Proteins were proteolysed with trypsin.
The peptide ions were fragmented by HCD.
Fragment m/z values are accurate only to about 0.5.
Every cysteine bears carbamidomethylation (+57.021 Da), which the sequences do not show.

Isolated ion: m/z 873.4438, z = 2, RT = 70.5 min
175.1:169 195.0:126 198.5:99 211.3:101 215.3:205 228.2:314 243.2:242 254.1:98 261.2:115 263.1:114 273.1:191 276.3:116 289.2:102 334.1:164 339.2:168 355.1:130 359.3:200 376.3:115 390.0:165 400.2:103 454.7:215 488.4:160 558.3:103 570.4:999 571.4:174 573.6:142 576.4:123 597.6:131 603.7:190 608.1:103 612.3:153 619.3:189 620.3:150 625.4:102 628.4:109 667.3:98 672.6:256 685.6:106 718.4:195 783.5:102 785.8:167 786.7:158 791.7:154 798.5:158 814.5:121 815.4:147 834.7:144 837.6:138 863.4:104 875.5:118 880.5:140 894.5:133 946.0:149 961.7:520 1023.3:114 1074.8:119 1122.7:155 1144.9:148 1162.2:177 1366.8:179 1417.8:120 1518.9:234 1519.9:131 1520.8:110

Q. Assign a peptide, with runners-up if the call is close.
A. VQGSDGQLYLDPALNR
Conf.: 0.99

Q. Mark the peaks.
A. 175.1 = y1, 228.2 = b2, 289.2 = y2, 570.4 = y5, 571.4 = y5 M+1, 685.6 = y6, 798.5 = y7, 961.7 = y8, 1074.8 = y9, 1518.9 = y14, 1519.9 = y14 M+1

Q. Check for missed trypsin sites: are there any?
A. Missed cleavages: none.

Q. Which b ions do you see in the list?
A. b2.